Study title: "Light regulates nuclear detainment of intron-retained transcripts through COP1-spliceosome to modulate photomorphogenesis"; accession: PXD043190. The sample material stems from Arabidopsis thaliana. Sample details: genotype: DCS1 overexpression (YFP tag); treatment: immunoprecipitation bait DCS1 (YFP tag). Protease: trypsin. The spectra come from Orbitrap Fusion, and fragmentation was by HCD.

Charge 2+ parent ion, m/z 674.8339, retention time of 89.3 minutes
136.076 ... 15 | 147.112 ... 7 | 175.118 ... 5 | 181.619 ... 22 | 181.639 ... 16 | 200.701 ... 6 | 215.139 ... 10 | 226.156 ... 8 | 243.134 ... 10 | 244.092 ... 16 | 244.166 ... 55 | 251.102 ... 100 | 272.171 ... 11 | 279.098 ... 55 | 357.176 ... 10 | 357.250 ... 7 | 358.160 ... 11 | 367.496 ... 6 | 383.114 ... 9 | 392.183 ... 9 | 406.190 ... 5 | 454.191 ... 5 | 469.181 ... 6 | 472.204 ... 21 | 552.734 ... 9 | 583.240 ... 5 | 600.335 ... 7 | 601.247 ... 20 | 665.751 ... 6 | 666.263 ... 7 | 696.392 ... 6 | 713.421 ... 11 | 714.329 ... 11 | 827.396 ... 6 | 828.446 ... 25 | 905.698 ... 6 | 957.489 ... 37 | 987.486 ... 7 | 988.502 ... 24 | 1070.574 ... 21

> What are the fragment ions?
y1 +K: 147.112
y2 +P: 244.166
y3 +I: 357.250
y5 +NE: 600.335
y6 +I: 713.421
y7 +D: 828.446
y8 +E: 957.489
y9 +L: 1070.574
b2 +DY: 279.098
b3 +L: 392.183
y2-H2O: 226.156
y6-NH3: 696.392
a2: 251.102
internal LE-CO: 215.139
internal LE: 243.134
internal NE: 244.092
internal INE: 357.176
internal LED: 358.160
internal EDIN: 472.204
Imm-Y: 136.076

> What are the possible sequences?
DYLEDINEIPK
P(correct): 0.99